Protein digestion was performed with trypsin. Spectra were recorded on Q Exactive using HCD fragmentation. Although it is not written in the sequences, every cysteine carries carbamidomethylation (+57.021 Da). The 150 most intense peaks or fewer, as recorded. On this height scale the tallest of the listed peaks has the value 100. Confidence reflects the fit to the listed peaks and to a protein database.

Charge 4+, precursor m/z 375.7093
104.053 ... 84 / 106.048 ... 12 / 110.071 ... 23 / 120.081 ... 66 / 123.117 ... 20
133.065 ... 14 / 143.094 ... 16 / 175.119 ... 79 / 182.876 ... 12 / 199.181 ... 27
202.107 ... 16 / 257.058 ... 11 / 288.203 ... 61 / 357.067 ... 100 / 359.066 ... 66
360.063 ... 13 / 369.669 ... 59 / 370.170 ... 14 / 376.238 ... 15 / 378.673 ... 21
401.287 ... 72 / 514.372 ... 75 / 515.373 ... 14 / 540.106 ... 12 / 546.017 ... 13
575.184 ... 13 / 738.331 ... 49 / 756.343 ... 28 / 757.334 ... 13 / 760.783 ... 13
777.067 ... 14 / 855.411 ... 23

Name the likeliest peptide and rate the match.
  RHPDYSVMLLLR (near certain)

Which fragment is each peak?
* 104.053 = imm(M)
* 110.071 = imm(H)
* 175.119 = y1
* 288.203 = y2
* 369.669 = b6-H2O^2
* 370.170 = b6-H2O^2 isotope
* 378.673 = b6^2
* 401.287 = y3
* 514.372 = y4
* 515.373 = y4 isotope
* 738.331 = b6-H2O
* 756.343 = b6
* 855.411 = b7